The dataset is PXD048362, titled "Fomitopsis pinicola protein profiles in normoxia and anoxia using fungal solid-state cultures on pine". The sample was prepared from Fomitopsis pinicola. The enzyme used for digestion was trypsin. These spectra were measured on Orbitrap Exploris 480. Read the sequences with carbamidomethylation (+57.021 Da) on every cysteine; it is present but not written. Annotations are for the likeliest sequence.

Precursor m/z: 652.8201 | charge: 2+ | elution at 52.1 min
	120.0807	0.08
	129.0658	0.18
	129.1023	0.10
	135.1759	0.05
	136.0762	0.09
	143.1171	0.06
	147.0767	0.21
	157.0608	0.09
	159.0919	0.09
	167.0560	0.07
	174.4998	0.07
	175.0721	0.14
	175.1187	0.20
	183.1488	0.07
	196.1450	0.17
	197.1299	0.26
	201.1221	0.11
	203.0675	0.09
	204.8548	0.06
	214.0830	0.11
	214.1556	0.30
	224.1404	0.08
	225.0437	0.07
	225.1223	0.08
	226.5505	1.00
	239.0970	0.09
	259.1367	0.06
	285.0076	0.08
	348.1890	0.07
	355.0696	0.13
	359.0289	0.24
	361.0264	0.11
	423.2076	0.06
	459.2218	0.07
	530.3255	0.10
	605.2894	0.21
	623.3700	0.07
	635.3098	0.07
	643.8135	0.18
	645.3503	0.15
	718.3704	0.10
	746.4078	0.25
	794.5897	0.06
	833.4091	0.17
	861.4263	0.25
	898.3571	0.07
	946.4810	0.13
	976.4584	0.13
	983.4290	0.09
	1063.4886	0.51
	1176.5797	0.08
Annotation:
175.1187	y1
530.3255	y4
645.3503	y5
746.4078	y6
861.4263	y7
976.4584	y8
1063.4886	y9
1176.5797	y10
224.1404	b2-18
225.1223	b2-17
214.1556	a2
643.8135	prec-18^2
Match: QLSDDTDELLR
ID confidence: 99%
PTMs: none
Chemical formula: C53H89N15O23
Matched intensity: 32%
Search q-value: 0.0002
Observed mass: 1303.626 Da
Order taken from the database: E8-L10